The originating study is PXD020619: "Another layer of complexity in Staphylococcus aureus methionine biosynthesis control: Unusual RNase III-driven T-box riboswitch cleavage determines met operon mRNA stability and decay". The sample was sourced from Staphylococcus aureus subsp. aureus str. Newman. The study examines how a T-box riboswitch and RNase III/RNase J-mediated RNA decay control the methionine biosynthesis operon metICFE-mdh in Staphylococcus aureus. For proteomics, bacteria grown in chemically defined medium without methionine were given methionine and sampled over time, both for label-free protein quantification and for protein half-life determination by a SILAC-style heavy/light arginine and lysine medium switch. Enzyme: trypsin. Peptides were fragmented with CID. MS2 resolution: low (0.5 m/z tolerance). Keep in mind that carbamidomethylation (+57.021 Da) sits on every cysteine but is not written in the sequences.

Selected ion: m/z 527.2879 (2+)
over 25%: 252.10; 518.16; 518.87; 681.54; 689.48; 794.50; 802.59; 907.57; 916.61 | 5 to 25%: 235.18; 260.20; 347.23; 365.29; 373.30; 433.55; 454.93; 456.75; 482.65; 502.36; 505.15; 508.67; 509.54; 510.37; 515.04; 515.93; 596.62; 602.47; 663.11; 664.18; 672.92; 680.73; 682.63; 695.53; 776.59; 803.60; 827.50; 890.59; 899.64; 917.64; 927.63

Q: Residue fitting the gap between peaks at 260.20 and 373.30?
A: A difference of 113.10 is observed; it matches leucine or isoleucine (L/I), residue mass 113.08.

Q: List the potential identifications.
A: HNISNDIIK
Estimated probability: 99%
Other possibilities: none found

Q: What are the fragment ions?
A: 260.20 -> y2+ | 373.30 -> y3+ | 602.47 -> y5+ | 689.48 -> y6+ | 802.59 -> y7+ | 916.61 -> y8+ | 252.10 -> b2+ | 365.29 -> b3+ | 794.50 -> b7+ | 907.57 -> b8+ | 899.64 -> y8-NH3+ | 235.18 -> b2-NH3+ | 347.23 -> b3-H2O+ | 776.59 -> b7-H2O+ | 890.59 -> b8-NH3+ | 518.16 -> precursor-H2O++ | 803.60 -> y7+ isotope | 917.64 -> y8+ isotope

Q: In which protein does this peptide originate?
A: ABC transporter, substrate-binding protein (NWMN_0173, A0A0H3KDN6), residues 438 to 446.

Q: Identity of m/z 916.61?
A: The ion y8+ gives the peak at m/z 916.61; it corresponds to the last 8 residues (NISNDIIK), charge 1+.